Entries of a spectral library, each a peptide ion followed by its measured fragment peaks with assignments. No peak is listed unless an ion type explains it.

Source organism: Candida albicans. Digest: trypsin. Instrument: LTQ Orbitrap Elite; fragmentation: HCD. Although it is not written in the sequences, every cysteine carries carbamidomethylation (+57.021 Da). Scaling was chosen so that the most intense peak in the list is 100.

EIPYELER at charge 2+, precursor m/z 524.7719
pico 102.056 intens. 27 (a1)
pico 112.088 intens. 5 (Imm-R-NH3)
pico 136.077 intens. 41 (Imm-Y)
pico 158.094 intens. 9 (y1-NH3)
pico 175.120 intens. 54 (y1)
pico 215.140 intens. 100 (a2)
pico 225.123 intens. 6 (b2-H2O)
pico 243.136 intens. 11 (b2)
pico 287.136 intens. 5 (y2-NH3)
pico 304.164 intens. 5 (y2)
pico 390.169 intens. 11 (internal PYE)
pico 403.708 intens. 59 (y6^2)
pico 417.251 intens. 19 (y3)
pico 546.292 intens. 51 (y4)
pico 709.356 intens. 72 (y5)
pico 806.409 intens. 84 (y6)
How sure: firm, 99%

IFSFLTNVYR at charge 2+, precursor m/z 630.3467
pico 120.082 intens. 100 (Imm-F)
pico 136.077 intens. 25 (Imm-Y)
pico 175.120 intens. 21 (y1)
pico 233.166 intens. 32 (a2)
pico 261.161 intens. 11 (b2)
pico 652.344 intens. 8 (y5)
pico 765.433 intens. 7 (y6)
pico 912.497 intens. 4 (y7)
pico 999.529 intens. 21 (y8)
How sure: firm, 99%

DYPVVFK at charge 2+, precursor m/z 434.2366
pico 120.082 intens. 19 (Imm-F)
pico 129.103 intens. 14 (y1-H2O)
pico 130.087 intens. 7 (y1-NH3)
pico 136.077 intens. 36 (Imm-Y)
pico 147.114 intens. 16 (y1)
pico 169.135 intens. 21 (internal PV-CO)
pico 171.151 intens. 1 (internal VV-CO)
pico 197.130 intens. 41 (internal PV)
pico 199.146 intens. 2 (internal VV)
pico 219.150 intens. 5 (internal VF-CO)
pico 247.145 intens. 2 (internal VF)
pico 251.104 intens. 100 (a2)
pico 261.088 intens. 1 (b2-H2O)
pico 276.173 intens. 3 (y2-H2O)
pico 279.099 intens. 3 (b2)
pico 294.183 intens. 26 (y2)
pico 296.198 intens. 23 (internal PVV)
pico 393.252 intens. 17 (y3)
pico 443.268 intens. 4 (internal PVVF)
pico 492.321 intens. 8 (y4)
pico 589.374 intens. 26 (y5)
How sure: firm, 99%